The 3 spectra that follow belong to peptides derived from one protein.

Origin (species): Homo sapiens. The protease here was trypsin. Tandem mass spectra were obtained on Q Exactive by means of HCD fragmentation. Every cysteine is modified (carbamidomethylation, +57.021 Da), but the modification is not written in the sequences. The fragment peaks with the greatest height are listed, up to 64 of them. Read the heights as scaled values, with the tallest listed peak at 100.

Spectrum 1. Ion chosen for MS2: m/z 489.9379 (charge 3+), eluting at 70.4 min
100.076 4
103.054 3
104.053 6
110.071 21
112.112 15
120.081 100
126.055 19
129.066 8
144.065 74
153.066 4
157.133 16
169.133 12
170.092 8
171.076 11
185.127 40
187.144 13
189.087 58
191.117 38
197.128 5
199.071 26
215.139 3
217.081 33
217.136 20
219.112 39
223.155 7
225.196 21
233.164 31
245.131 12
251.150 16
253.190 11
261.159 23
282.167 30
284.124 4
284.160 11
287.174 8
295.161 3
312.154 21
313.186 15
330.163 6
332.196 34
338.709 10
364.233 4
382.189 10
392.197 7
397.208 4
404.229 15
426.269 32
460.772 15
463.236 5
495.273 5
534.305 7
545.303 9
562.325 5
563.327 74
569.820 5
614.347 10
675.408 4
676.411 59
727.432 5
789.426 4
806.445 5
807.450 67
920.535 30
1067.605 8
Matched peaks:
- 185.127: y1
- 313.186: y2
- 426.269: y3
- 563.327: y4
- 282.167: y4(2+)
- 676.411: y5
- 338.709: y5(2+)
- 807.450: y6
- 404.229: y6(2+)
- 920.535: y7
- 460.772: y7(2+)
- 1067.605: y8
- 534.305: y8(2+)
- 569.820: y9(2+)
- 217.081: b2
- 330.163: b3
- 199.071: b2-18
- 312.154: b3-18
- 189.087: a2
- 187.144: internal TL-28
- 191.117: internal AF-28
- 197.128: internal TL-18
- 215.139: internal TL
- 217.136: internal LM-28
- 219.112: internal AF
- 223.155: internal IH-28
- 233.164: internal FL-28
- 245.131: internal LM
- 251.150: internal IH
- 261.159: internal FL
- 332.196: internal LAF
- 364.233: internal IHL
- 382.189: internal MIH
- 392.197: internal FLM
- 463.236: internal AFLM
- 495.273: internal LMIH
- 104.053: immonium M
- 110.071: immonium H
- 120.081: immonium F
First choice: DTLAFLMIHLQR[Label:13C(6)15N(4)]
Probability: 99%
Other candidates: none

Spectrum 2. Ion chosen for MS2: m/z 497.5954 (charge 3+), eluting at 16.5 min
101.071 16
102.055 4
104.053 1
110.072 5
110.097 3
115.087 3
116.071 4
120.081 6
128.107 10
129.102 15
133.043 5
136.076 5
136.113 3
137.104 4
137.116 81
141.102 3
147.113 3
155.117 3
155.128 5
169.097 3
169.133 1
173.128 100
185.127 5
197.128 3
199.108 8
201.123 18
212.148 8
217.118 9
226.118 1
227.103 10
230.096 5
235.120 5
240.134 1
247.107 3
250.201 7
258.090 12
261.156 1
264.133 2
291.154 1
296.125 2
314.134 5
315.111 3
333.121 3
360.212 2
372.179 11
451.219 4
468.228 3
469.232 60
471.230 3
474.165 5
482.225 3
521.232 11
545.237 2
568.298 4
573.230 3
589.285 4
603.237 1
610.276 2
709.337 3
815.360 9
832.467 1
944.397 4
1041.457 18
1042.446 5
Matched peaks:
- 155.128: y1
- 212.148: y2
- 372.179: y3
- 469.232: y4
- 235.120: y4(2+)
- 568.298: y5
- 815.360: y7
- 944.397: y8
- 1041.457: y9
- 521.232: y9(2+)
- 589.285: y10(2+)
- 201.123: b2
- 137.116: y1-18
- 451.219: y4-18
- 173.128: a2
- 169.133: internal VP-28
- 197.128: internal VP
- 199.108: internal PE-28
- 227.103: internal PE
- 230.096: internal PC-28
- 250.201: internal IK[Label:13C(6)15N(2)]
- 258.090: internal PC
- 296.125: internal PES-18
- 314.134: internal PES
- 315.111: internal PCG
- 474.165: internal PESC
- 573.230: internal PESCV
- 102.055: immonium E
- 133.043: immonium C(cam)
First choice: TVIK[Label:13C(6)15N(2)]PESCVPCGK[Label:13C(6)15N(2)]
Probability: 99%
Other candidates: none

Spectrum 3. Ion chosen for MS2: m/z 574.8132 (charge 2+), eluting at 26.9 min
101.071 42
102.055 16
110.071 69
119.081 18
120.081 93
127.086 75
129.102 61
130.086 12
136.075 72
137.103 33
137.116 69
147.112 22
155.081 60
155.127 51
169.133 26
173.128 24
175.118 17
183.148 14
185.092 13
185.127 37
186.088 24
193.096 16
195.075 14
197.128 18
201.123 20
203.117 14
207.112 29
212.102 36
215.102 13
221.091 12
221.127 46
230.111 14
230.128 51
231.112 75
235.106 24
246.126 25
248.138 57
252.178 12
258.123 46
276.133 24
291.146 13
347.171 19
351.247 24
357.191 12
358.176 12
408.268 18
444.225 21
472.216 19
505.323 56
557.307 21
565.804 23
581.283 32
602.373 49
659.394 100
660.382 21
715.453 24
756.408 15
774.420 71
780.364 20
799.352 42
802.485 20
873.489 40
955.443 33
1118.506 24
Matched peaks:
- 155.127: y1
- 351.247: y3
- 408.268: y4
- 505.323: y5
- 602.373: y6
- 659.394: y7
- 774.420: y8
- 873.489: y9
- 276.133: b2
- 137.116: y1-18
- 756.408: y8-18
- 258.123: b2-18
- 357.191: b3-18
- 358.176: b3-17
- 472.216: b4-18
- 780.364: b8-18
- 101.071: a1
- 248.138: a2
- 565.804: p-18(2+)
- 120.081: immonium F
First choice: QFVDGPPGPVK[Label:13C(6)15N(2)]
Probability: 99%
Other candidates: none

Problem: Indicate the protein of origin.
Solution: Rac GTPase-activating protein 1 (RACGAP1, Q9H0H5).

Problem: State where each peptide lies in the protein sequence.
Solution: QFVDGPPGPVK (189-199), TVIKPESCVPCGK (293-305), DTLAFLMIHLQR (471-482).

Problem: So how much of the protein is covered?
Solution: 6% (36 of 632 residues).